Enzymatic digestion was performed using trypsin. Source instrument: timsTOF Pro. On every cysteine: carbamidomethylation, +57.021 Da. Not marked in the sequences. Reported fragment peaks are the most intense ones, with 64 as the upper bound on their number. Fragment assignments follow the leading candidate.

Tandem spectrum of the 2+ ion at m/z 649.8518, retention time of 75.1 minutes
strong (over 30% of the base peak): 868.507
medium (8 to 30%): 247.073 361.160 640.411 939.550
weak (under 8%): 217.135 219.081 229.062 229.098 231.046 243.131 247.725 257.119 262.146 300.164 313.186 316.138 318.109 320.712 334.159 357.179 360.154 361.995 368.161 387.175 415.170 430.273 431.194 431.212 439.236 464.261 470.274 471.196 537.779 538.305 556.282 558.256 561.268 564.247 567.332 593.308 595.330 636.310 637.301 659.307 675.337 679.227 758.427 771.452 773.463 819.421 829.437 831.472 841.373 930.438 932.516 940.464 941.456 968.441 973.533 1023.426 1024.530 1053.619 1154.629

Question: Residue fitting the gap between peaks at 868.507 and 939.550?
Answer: The residue matching the gap of 71.043 is alanine (A), residue mass 71.037.

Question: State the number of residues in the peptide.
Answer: The peptide is 12 residues long.

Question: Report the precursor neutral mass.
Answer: Taking the proton mass 1.00728 off the m/z and then multiplying by 2 gives 1297.689 Da.

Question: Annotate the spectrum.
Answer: 430.273 is y4, 640.411 is y6, 320.712 is y6^2, 771.452 is y7, 868.507 is y8, 939.550 is y9, 470.274 is y9^2, 247.073 is b2, 360.154 is b3, 431.194 is b4, 229.062 is b2-18, 219.081 is a2, 229.098 is PM internal, 439.236 is PMPI internal, 538.305 is PMPIV internal

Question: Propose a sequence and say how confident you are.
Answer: DMLAPMPIVGVR
Confidence: 99%

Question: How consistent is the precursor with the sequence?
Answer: Using the theoretical m/z of 649.8516, one obtains an error of +0.3 ppm.